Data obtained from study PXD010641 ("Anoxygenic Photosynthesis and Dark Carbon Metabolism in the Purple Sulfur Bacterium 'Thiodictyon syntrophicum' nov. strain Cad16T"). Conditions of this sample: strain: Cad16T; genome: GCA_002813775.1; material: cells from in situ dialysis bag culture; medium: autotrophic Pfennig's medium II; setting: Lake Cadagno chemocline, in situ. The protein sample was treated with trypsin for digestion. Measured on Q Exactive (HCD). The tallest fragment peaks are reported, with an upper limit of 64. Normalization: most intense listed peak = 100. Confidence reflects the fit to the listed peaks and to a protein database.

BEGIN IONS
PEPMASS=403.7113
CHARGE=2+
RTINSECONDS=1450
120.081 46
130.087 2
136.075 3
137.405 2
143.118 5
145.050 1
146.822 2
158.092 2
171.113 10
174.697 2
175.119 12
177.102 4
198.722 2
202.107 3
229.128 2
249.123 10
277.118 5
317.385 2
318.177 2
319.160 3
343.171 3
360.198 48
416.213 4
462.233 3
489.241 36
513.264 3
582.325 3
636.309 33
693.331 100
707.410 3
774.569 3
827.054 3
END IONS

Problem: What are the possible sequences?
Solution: IGFEGGAR
Reliability: confident
Competing matches: none close

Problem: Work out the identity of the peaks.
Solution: 120.081 = imm. F, 143.118 = a2, 158.092 = y1-NH3, 171.113 = b2, 175.119 = y1, 229.128 = y2-NH3, 249.123 = int(FE-CO), 277.118 = int(FE), 318.177 = b3, 343.171 = y4-NH3, 360.198 = y4, 489.241 = y5, 636.309 = y6, 693.331 = y7

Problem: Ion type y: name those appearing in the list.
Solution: y1, y4, y5, y6 and y7.

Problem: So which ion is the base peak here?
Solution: The ion y7 accounts for m/z 693.331: the last 7 residues (GFEGGAR), charge 1+.